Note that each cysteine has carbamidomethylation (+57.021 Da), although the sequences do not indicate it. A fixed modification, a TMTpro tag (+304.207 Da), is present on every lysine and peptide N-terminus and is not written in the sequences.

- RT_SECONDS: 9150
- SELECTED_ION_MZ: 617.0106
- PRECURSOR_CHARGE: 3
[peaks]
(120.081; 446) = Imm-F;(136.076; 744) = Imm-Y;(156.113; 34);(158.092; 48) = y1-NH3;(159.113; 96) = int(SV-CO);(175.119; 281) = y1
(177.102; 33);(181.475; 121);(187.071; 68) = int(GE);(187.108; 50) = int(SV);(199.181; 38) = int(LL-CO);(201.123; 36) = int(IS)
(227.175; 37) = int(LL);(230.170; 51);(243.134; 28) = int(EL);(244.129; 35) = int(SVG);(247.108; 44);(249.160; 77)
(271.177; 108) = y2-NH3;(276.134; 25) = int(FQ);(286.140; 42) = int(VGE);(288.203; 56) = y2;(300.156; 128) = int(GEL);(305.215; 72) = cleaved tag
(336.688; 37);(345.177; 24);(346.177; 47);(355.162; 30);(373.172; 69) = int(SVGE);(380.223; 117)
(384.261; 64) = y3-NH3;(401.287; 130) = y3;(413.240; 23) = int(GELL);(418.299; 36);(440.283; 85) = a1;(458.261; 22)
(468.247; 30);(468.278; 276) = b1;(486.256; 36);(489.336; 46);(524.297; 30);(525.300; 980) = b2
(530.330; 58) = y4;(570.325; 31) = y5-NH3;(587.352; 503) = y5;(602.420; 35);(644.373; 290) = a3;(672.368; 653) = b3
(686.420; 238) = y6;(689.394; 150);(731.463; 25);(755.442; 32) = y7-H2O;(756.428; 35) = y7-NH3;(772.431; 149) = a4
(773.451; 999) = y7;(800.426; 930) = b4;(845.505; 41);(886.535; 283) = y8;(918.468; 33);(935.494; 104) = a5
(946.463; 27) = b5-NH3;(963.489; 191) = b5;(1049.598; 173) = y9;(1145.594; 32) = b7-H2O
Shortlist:
#1 YGFQYISVGELLR 0.99
Modified residues: only the fixed ones; Share of listed intensity explained: 89%; Bond coverage: 12 of 12; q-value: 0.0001; Neutral mass: 1848.010 Da

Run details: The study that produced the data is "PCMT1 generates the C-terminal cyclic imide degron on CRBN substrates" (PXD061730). Organisms in this study: Homo sapiens and Mus musculus. Digestion: trypsin. Tandem mass spectra were obtained on Orbitrap Eclipse by means of HCD fragmentation.